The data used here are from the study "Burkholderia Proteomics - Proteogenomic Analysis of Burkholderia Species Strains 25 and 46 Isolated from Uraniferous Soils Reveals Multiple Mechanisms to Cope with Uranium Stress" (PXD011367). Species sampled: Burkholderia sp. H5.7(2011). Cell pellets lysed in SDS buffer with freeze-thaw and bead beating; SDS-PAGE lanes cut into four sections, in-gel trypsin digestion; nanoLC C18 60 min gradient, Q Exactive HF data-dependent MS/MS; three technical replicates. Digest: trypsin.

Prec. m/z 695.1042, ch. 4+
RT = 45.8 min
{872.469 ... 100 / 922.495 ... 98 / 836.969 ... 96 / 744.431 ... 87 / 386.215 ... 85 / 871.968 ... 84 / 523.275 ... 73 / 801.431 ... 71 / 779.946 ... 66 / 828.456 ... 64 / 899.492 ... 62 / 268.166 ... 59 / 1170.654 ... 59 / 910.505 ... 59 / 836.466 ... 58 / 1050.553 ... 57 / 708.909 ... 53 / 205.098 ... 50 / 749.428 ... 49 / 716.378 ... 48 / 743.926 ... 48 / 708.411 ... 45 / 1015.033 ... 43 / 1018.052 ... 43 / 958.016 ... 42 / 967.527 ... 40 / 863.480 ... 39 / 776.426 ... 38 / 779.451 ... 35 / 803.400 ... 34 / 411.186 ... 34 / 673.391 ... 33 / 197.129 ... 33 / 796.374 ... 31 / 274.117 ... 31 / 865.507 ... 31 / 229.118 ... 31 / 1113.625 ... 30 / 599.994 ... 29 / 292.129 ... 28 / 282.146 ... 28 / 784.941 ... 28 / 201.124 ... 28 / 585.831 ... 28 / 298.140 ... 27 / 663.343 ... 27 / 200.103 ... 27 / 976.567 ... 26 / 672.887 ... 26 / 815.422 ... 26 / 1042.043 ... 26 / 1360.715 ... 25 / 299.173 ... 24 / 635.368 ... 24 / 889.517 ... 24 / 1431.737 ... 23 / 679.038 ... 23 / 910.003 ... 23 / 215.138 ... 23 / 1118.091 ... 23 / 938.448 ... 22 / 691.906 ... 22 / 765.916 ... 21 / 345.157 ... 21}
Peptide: GFSADTVANATSSADLVGHLNLIHPNR
ID confidence: 99%
Alternative assignments: nothing close
PTMs: none
Molecular formula: C119H189N37O40
Measured neutral mass: 2776.388 Da
Identified fragments:
{872.469 ... 100 y16 2+ isotope / 922.495 ... 98 y17 2+ / 836.969 ... 96 none / 744.431 ... 87 none / 386.215 ... 85 y3 / 871.968 ... 84 y16 2+ / 523.275 ... 73 y4 / 801.431 ... 71 none / 779.946 ... 66 none / 828.456 ... 64 y15 2+ / 899.492 ... 62 none / 268.166 ... 59 none / 1170.654 ... 59 y10 / 910.505 ... 59 none / 836.466 ... 58 none / 1050.553 ... 57 y20 2+ / 708.909 ... 53 none / 205.098 ... 50 b2 / 749.428 ... 49 none / 716.378 ... 48 none / 743.926 ... 48 none / 708.411 ... 45 none / 1015.033 ... 43 y19 2+ / 1018.052 ... 43 none / 958.016 ... 42 y18 2+ / 967.527 ... 40 none / 863.480 ... 39 y7 / 776.426 ... 38 y14-NH3 2+ / 779.451 ... 35 none / 803.400 ... 34 none / 411.186 ... 34 none / 673.391 ... 33 none / 197.129 ... 33 none / 796.374 ... 31 none / 274.117 ... 31 b3-H2O / 865.507 ... 31 none / 229.118 ... 31 none / 1113.625 ... 30 y9 / 599.994 ... 29 none / 292.129 ... 28 b3 / 282.146 ... 28 none / 784.941 ... 28 y14 2+ / 201.124 ... 28 none / 585.831 ... 28 y10 2+ / 298.140 ... 27 none / 663.343 ... 27 none / 200.103 ... 27 none / 976.567 ... 26 y8 / 672.887 ... 26 none / 815.422 ... 26 none / 1042.043 ... 26 y20-NH3 2+ / 1360.715 ... 25 y26 2+ / 299.173 ... 24 none / 635.368 ... 24 y11 2+ / 889.517 ... 24 none / 1431.737 ... 23 none / 679.038 ... 23 none / 910.003 ... 23 none / 215.138 ... 23 none / 1118.091 ... 23 none / 938.448 ... 22 none / 691.906 ... 22 y12 2+ / 765.916 ... 21 none / 345.157 ... 21 b4-H2O}